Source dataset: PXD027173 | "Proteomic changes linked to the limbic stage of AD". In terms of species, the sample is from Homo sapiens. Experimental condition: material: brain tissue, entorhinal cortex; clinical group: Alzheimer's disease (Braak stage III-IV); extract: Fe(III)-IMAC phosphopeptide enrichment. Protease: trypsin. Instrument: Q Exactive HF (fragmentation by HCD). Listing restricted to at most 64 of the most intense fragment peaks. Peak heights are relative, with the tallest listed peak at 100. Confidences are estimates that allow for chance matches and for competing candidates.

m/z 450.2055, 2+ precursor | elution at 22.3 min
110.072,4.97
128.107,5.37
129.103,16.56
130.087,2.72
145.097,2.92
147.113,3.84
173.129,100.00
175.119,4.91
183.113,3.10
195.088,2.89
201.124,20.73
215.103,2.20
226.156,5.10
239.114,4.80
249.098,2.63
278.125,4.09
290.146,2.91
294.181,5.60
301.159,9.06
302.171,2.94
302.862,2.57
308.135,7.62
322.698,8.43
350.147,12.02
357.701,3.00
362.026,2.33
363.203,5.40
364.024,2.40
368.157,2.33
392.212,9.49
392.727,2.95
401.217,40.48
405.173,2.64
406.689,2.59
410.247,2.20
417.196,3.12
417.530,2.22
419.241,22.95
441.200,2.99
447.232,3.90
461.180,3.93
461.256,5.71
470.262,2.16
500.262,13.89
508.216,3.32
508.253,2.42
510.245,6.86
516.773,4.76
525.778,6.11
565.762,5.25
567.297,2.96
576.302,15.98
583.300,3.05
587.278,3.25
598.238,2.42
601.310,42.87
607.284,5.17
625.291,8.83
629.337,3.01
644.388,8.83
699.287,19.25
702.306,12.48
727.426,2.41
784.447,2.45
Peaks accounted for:
173.129,a2
601.310,y5-H3PO4
401.217,parent-H3PO4 2+
201.124,b2
699.287,y5
129.103,y1-H2O
500.262,y4-H3PO4
350.147,y5 2+
301.159,y5-H3PO4 2+
294.181,y2
363.203,y3-H3PO4
110.072,immonium H
239.114,int(TH)
461.180,y3
147.113,y1
183.113,b2-H2O
357.701,y6-H3PO4 2+
441.200,parent-H2O 2+
302.171,b3
130.087,y1-NH3
406.689,y6 2+
508.253,b5-H3PO4
598.238,y4
Plausible peptides:
1. SITHS[Phospho]FK - 85%
2. SLTHS[Phospho]FK - 10%
The sequence fits with Ile and with Leu.
Modified residues: phosphorylation on S5
Intensity explained: 61%
Bond coverage: 6 of 6